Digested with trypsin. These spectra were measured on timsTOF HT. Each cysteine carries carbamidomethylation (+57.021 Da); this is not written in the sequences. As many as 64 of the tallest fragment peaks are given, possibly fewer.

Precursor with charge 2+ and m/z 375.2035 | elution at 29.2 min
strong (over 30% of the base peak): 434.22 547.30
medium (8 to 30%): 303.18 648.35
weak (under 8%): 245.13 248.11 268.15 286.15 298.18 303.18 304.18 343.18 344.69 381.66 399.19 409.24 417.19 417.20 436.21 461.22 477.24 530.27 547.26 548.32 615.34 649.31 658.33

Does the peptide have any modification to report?
Modifications to report: none.

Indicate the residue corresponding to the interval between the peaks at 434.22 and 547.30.
The difference is 113.08, which corresponds to leucine or isoleucine (L/I), residue mass 113.08.

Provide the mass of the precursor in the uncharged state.
748.392 Da, i.e. (m/z − 1.00728) × 2.

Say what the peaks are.
547.30,y5
434.22,y4
648.35,y6
303.18,y3
298.18,b3-H2O
417.19,y4-NH3
286.15,y3-NH3
245.13,IM internal
530.27,y5-NH3

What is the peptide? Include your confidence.
TTIMAGR
How sure: 0.99

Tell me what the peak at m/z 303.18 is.
Identity of m/z 303.18: y3 - the last 3 residues (AGR), charge 1+.

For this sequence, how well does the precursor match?
Theoretical m/z = 375.2024, thus error = +3.0 ppm.

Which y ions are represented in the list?
y3, y4, y5 and y6.

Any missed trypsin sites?
No site was missed.